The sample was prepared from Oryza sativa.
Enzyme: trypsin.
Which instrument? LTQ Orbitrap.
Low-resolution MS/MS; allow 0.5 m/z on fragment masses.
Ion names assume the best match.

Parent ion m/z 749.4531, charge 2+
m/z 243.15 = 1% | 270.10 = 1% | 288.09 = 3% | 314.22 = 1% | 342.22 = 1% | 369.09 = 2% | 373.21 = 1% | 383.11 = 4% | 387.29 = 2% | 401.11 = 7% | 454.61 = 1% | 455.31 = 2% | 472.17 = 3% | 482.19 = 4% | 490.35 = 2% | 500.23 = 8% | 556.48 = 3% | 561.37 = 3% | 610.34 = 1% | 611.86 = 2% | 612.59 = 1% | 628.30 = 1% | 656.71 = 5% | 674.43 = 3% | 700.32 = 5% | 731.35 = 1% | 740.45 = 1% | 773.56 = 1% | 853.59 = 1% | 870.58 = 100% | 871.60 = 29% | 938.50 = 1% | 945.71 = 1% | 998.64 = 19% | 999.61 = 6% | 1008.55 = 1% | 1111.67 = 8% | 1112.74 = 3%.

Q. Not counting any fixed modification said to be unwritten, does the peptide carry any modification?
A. No, none to report.

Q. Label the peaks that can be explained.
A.
490.35: y4
561.37: y5
674.43: y6
870.58: y8
998.64: y9
1111.67: y10
556.48: y10++
656.71: y12++
500.23: b5
482.19: b5-H2O
871.60: y8 isotope
999.61: y9 isotope
1112.74: y10 isotope

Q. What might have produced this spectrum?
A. VSAELKPVIATLTR
Probability correct: 0.99

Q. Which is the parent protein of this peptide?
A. Os07g0657200 protein (Os07g0657200, Q0D3Z9), residues 1019 to 1032; it is shared, with other genes numbering 2.

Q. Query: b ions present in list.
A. b5.